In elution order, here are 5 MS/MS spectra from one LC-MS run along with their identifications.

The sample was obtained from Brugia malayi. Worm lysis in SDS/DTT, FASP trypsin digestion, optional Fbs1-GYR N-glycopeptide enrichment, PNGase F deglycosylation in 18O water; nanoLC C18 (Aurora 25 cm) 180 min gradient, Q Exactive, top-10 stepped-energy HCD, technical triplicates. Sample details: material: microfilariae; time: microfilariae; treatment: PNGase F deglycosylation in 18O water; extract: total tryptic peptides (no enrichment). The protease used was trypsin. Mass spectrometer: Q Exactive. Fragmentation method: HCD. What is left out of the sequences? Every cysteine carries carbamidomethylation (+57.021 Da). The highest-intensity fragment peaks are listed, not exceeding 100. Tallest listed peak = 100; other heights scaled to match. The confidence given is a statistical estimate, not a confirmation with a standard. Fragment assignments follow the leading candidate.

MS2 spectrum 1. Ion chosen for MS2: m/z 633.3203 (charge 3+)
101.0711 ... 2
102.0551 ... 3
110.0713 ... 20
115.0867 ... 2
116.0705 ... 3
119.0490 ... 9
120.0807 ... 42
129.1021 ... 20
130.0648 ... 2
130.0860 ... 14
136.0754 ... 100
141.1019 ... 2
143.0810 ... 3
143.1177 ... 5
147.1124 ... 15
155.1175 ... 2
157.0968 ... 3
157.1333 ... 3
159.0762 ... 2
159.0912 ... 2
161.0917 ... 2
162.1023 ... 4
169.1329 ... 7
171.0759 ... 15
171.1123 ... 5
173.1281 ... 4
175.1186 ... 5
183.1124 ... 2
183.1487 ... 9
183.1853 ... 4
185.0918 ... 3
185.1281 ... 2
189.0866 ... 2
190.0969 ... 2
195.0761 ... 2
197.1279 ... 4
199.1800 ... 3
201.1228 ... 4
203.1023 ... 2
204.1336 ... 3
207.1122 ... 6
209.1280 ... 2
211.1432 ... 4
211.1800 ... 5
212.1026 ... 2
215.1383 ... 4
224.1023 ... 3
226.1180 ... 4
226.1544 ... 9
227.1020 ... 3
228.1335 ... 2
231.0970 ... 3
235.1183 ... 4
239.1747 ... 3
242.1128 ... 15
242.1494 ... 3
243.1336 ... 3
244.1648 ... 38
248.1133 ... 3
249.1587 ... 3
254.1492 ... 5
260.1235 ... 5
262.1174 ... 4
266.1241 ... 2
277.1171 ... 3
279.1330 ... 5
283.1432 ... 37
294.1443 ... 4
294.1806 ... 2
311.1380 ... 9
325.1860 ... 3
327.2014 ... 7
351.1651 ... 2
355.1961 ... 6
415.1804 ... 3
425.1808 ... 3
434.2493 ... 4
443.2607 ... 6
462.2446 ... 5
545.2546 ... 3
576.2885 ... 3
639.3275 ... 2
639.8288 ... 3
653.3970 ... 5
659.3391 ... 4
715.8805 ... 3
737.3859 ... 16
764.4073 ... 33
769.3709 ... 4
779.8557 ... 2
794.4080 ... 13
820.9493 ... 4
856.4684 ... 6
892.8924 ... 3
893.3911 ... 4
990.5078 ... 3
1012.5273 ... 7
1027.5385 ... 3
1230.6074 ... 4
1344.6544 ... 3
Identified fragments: 102.0551: Imm-E, 110.0713: Imm-H, 120.0807: Imm-F, 129.1021: y1-H2O, 130.0860: y1-NH3, 136.0754: Imm-Y, 143.1177: internal GL-CO, 147.1124: y1, 157.0968: internal VG, 169.1329: internal PV-CO, 171.1123: internal GL, 185.0918: internal PS, 197.1279: internal PV, 212.1026: internal NP, 224.1023: internal PSG-H2O, 226.1544: y2-H2O, 228.1335: internal VGA, 235.1183: internal HP, 242.1128: internal PSG, 244.1648: y2, 254.1492: internal PVG, 262.1174: internal FN, 266.1241: internal GAH, 283.1432: a2, 311.1380: b2, 325.1860: internal PVGA, 355.1961: internal PSGL, 415.1804: internal IGED, 425.1808: b3, 462.2446: internal PVGAH, 545.2546: y5, 639.3275: y13^2, 639.8288: y13^2 M+1, 737.3859: y15^2, 794.4080: y16^2, 1012.5273: y10
Match: YFNPVGAHPSGLIGEDPK
Posterior probability: 85%
Species: Brugia malayi
Observed mass: 1896.939 Da
Order not shown by the fragments: Y1-F2, P4-V5, G6-H8, P9-I13, G14-D16

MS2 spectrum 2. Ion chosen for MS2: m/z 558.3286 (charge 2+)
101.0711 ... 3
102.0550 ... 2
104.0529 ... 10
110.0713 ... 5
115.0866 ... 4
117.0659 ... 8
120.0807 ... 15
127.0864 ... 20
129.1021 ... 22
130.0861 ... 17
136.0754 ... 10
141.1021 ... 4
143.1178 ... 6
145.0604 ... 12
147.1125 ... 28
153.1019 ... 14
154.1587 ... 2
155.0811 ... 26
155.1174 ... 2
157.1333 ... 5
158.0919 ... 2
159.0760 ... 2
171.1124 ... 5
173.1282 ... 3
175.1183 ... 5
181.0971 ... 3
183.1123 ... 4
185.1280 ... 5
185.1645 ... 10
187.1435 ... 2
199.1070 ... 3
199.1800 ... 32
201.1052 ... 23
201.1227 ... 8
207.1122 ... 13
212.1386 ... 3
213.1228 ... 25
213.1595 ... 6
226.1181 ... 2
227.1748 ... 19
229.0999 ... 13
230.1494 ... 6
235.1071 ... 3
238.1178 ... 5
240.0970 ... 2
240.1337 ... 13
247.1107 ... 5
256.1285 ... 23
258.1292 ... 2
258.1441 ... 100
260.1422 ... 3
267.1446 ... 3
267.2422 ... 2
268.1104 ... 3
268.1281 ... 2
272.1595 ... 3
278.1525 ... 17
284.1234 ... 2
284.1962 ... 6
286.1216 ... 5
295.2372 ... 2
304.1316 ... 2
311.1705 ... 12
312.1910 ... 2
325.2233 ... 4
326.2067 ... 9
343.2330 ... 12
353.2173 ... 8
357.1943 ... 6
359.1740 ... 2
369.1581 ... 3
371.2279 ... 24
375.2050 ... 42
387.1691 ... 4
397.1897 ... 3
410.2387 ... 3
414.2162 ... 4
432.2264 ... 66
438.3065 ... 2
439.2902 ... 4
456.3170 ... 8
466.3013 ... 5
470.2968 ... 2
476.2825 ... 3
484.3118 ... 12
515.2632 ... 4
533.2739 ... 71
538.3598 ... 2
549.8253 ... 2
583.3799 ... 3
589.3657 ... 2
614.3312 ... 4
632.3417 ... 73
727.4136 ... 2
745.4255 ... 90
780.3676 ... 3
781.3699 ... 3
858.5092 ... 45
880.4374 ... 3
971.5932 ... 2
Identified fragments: 104.0529: Imm-M, 117.0659: a2, 127.0864: internal GP-CO, 129.1021: y1-H2O, 130.0861: y1-NH3, 143.1178: internal GL-CO, 145.0604: b2, 147.1125: y1, 155.0811: internal GP, 159.0760: internal TG, 171.1124: internal GL, 173.1282: internal VT-CO, 183.1123: internal VT-H2O, 185.1645: internal LV-CO, 199.1800: internal LL-CO, 201.1052: internal PM-CO, 201.1227: internal VT, 213.1595: internal LV, 227.1748: internal LL, 229.0999: internal PM, 230.1494: a3, 238.1178: internal TGP-H2O, 240.1337: b3-H2O, 256.1285: internal TGP, 258.1441: b3, 260.1422: y2-H2O, 278.1525: y2, 284.1962: internal GLL, 286.1216: internal GPM, 343.2330: a4, 353.2173: b4-H2O, 357.1943: y3-H2O, 371.2279: b4, 375.2050: y3, 387.1691: internal TGPM, 414.2162: y4-H2O, 432.2264: y4, 456.3170: a5, 466.3013: b5-H2O, 484.3118: b5, 515.2632: y5-H2O, 533.2739: y5, 583.3799: b6, 614.3312: y6-H2O, 632.3417: y6, 727.4136: y7-H2O, 745.4255: y7, 858.5092: y8, 971.5932: y9
Match: SGLLLVTGPMK
Posterior probability: 99%
Species: Brugia malayi
Observed mass: 1114.643 Da
Order not shown by the fragments: S1-G2

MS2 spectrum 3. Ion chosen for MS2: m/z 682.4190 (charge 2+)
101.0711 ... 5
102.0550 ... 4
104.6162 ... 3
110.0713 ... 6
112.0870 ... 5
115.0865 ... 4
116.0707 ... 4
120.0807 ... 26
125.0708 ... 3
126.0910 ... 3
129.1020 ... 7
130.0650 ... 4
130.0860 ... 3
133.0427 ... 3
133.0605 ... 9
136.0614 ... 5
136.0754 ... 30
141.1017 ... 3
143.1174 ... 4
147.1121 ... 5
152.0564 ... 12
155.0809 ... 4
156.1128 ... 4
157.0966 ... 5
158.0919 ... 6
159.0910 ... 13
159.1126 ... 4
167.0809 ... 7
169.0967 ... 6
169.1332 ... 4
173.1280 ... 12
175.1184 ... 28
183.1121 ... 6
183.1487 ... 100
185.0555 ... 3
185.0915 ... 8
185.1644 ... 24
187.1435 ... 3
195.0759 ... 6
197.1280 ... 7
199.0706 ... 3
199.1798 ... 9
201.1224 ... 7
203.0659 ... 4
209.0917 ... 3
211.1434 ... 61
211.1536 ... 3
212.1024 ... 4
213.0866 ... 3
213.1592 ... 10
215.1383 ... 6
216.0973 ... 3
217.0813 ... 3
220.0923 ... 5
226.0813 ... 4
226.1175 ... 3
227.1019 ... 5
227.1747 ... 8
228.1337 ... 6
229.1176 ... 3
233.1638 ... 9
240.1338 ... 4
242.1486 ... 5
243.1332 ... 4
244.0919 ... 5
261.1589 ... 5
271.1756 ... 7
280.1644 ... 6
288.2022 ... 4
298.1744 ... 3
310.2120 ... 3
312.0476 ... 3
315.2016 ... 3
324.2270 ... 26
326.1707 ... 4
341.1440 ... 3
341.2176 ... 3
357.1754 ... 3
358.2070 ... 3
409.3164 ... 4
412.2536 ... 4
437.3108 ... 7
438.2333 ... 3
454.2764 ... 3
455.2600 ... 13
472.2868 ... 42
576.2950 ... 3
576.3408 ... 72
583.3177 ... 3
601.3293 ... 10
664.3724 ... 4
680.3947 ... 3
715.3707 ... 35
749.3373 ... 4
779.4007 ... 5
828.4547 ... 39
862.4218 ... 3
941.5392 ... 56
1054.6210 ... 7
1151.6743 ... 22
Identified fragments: 102.0550: Imm-E, 112.0870: Imm-R-NH3, 158.0919: y1-NH3, 175.1184: y1, 185.1644: a2, 213.1592: b2, 271.1756: y2-NH3, 280.1644: internal PSL-H2O, 288.2022: y2, 298.1744: internal PSL, 310.2120: b3, 324.2270: internal PIL, 341.1440: internal NEP, 341.2176: internal LLN, 357.1754: internal LNE, 358.2070: y3-NH3, 437.3108: internal PILL, 454.2764: y4-H2O, 455.2600: y4-NH3, 472.2868: y4, 576.3408: y10^2, 583.3177: y5-H2O, 601.3293: y5, 680.3947: internal PILLNE, 715.3707: y6, 828.4547: y7, 941.5392: y8, 1054.6210: y9, 1151.6743: y10
Match: IVPILLNEPSLR
Posterior probability: 99%
Species: Brugia malayi
Observed mass: 1362.823 Da
Order not shown by the fragments: I1-V2, P9-S10

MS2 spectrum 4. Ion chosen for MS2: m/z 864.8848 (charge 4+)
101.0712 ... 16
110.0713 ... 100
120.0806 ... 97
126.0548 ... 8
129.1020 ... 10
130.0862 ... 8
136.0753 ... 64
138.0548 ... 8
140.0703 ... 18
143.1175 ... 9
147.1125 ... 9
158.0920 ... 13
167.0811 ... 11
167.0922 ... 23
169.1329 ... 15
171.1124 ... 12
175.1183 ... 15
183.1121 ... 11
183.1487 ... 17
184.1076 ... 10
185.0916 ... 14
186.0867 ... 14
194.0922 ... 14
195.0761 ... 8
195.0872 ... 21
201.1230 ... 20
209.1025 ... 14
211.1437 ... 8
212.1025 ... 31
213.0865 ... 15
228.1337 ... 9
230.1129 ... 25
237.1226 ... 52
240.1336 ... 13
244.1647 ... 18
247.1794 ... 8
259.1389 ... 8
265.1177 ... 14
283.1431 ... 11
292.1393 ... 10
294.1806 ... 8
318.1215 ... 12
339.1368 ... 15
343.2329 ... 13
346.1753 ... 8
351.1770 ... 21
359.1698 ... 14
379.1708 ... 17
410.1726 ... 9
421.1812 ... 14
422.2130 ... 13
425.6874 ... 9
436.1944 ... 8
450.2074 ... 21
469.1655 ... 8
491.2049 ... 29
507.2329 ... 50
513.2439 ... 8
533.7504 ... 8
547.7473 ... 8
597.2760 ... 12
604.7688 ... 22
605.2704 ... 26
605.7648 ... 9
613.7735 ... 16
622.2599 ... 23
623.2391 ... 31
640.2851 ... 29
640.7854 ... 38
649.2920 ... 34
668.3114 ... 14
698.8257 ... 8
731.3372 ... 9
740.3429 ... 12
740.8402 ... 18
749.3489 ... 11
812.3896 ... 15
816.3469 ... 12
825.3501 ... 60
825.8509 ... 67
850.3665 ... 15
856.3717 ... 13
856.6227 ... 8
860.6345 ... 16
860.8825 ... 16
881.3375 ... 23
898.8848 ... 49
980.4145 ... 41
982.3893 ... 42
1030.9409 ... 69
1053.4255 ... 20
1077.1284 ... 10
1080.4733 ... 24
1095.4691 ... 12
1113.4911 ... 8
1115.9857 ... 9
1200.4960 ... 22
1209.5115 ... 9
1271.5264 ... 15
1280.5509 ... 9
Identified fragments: 101.0712: a1, 110.0713: Imm-H, 120.0806: Imm-F, 136.0753: Imm-Y, 143.1175: internal AV-CO, 158.0920: y1-NH3, 167.0811: internal PS-H2O, 167.0922: internal GH-CO, 171.1124: internal AV, 175.1183: y1, 183.1121: internal VT-H2O, 185.0916: internal PS, 186.0867: internal NA, 195.0872: internal GH, 201.1230: internal VT, 209.1025: internal HA, 212.1025: b2-H2O, 213.0865: b2-NH3, 228.1337: internal IN, 230.1129: b2, 237.1226: internal TY-CO, 265.1177: internal TY, 292.1393: internal PGH, 318.1215: y2-NH3, 346.1753: internal TFP, 359.1698: b3-H2O, 379.1708: internal PSGH, 421.1812: internal PGHE, 436.1944: y3, 450.2074: internal PSGHA, 469.1655: internal HESD, 491.2049: b9-H2O^2, 507.2329: y4, 513.2439: b5-H2O, 547.7473: b10-H2O^2, 597.2760: internal PSGHAF, 604.7688: b11-H2O^2, 605.2704: b11-H2O^2 M+1, 613.7735: b11^2, 622.2599: y5, 623.2391: internal PGHESD, 640.2851: b12-H2O^2, 640.7854: b12-H2O^2 M+1, 649.2920: b12^2, 668.3114: b6, 698.8257: b13^2, 740.3429: b14-H2O^2, 740.8402: b14-NH3^2, 749.3489: b14^2, 816.3469: y16-H2O^2, 825.3501: y16^2, 825.8509: y16^2 M+1, 881.3375: y8, 898.8848: y17^2, 980.4145: y18^2, 982.3893: y9, 1030.9409: y19^2, 1053.4255: y10, 1080.4733: y20^2, 1095.4691: b10-NH3, 1115.9857: y21^2, 1200.4960: y11, 1209.5115: b11-NH3, 1271.5264: y12, 1280.5509: b12-NH3
Match: QTFPGHESDINAVTYFPSGHAFATGSDDATCR
Posterior probability: 99%
Species: Brugia malayi
Observed mass: 3455.510 Da
Order not shown by the fragments: Q1-T2, F3-H6, E7-N11, P17-H20, G25-D27, T30-C31

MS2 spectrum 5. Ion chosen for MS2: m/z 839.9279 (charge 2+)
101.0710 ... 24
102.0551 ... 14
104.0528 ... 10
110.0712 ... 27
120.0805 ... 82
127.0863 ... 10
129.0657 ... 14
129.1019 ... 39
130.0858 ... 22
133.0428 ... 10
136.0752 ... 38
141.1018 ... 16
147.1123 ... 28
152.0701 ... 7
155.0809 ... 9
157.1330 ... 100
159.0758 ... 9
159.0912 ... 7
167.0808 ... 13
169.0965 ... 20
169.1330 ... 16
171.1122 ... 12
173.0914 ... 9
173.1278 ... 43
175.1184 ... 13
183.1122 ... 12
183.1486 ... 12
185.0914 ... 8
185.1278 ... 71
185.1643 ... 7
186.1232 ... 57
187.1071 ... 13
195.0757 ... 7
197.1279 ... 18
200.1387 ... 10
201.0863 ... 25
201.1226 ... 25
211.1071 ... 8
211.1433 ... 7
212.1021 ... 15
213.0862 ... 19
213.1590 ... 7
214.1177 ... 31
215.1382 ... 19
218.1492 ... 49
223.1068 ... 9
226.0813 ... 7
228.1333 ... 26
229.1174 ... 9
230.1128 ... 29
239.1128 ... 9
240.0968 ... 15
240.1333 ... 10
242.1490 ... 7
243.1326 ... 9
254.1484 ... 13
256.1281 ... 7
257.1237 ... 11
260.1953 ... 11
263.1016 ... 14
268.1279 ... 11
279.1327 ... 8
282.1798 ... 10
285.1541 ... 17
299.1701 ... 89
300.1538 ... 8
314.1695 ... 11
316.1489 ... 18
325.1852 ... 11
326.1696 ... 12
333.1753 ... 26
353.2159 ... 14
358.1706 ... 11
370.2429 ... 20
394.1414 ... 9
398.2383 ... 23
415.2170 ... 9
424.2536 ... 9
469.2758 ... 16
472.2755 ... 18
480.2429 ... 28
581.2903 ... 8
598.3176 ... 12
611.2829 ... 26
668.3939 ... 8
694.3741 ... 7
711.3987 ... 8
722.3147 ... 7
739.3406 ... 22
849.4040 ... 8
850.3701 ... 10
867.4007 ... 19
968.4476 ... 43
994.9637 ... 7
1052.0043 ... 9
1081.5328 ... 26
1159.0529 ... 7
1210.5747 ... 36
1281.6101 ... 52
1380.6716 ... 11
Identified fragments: 101.0710: Imm-Q, 102.0551: Imm-E, 104.0528: Imm-M, 120.0805: Imm-F, 129.1019: y1-H2O, 130.0858: y1-NH3, 147.1123: y1, 157.1330: a2, 171.1122: internal VA, 173.0914: internal AE-CO, 185.1278: b2, 186.1232: internal NV-CO, 197.1279: internal LT-H2O, 200.1387: y2-H2O, 201.0863: internal AE, 201.1226: y2-NH3, 212.1021: internal TQ-H2O, 214.1177: internal NV, 215.1382: internal LT, 218.1492: y2, 228.1333: internal LN, 230.1128: internal TQ, 243.1326: internal EL, 257.1237: internal QQ, 263.1016: internal FD, 285.1541: internal NVA, 299.1701: b3, 300.1538: internal VAE, 314.1695: internal AEL, 316.1489: y3-NH3, 333.1753: y3, 358.1706: internal TQQ, 370.2429: a4, 394.1414: internal MFD, 398.2383: b4, 415.2170: internal AELT, 469.2758: b5, 480.2429: y4, 581.2903: b6-NH3, 598.3176: b6, 611.2829: y5, 694.3741: b7-NH3, 711.3987: b7, 722.3147: y6-NH3, 739.3406: y6, 850.3701: y7-NH3, 867.4007: y7, 968.4476: y8, 1081.5328: y9, 1210.5747: y10, 1281.6101: y11, 1380.6716: y12
Match: ALNVAELTQQMFDAK
Posterior probability: 99%
Observed mass: 1677.841 Da
Order not shown by the fragments: A1-L2